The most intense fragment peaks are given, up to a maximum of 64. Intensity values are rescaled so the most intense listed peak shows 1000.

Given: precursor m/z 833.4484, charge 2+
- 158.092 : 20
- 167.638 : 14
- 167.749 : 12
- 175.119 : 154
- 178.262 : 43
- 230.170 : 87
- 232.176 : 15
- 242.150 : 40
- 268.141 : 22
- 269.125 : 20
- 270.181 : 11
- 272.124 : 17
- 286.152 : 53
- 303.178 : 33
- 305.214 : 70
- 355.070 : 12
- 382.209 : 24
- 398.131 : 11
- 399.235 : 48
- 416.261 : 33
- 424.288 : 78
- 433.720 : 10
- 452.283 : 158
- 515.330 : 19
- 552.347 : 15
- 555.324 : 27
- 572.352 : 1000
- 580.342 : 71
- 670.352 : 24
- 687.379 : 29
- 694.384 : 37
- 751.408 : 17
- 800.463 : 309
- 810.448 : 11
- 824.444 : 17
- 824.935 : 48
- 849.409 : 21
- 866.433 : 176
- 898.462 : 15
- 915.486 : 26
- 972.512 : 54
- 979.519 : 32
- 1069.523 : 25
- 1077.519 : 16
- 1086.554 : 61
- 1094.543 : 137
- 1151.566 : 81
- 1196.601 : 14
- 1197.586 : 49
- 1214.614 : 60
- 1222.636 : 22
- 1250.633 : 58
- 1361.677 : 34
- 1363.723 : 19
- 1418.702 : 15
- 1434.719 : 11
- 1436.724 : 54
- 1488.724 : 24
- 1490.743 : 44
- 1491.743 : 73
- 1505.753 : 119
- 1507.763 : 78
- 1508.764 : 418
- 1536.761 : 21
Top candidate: (+304.21)-FQNGDIDGVLQR
ID confidence: very high, 99%
Modified residues: a TMTpro tag on the N-terminus | Formula: C66[13C]7H117N19[15N]2O23 | Calculated mass: 1664.8807 Da | Intensity explained: 73% | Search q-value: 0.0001 | Protein match: Mitochondrial 10-formyltetrahydrofolate dehydrogenase (Aldh1l2, Q8K009) | Protein positions: 836-847 | Taxon: Mus musculus | Order not fixed by the main ion series: none
Labelled peaks:
- y1-17, 158.092
- y1, 175.119
- internal-LQ, 242.150
- internal-GVL, 270.181
- internal-DGV, 272.124
- y2-17, 286.152
- y2, 303.178
- intact tag, 305.214
- y3-17, 399.235
- y3, 416.261
- a1, 424.288
- b1, 452.283
- y4, 515.330
- a2, 552.347
- y5-17, 555.324
- y5, 572.352
- b2, 580.342
- y6-17, 670.352
- y6, 687.379
- b3, 694.384
- b4, 751.408
- y7, 800.463
- p-18^2, 824.444
- p-17^2, 824.935
- b5-17, 849.409
- b5, 866.433
- y8-17, 898.462
- y8, 915.486
- y9, 972.512
- b6, 979.519
- y10-17, 1069.523
- b7-17, 1077.519
- y10, 1086.554
- b7, 1094.543
- b8, 1151.566
- y11-18, 1196.601
- y11-17, 1197.586
- y11, 1214.614
- a9, 1222.636
- b9, 1250.633
- b10, 1363.723

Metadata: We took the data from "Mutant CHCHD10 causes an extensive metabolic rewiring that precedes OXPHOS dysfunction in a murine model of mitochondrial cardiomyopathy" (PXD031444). Species: Mus musculus. Conditions of this sample: material: heart. The proteins underwent trypsin digestion. Instrument = Orbitrap Fusion Lumos; fragmentation = HCD.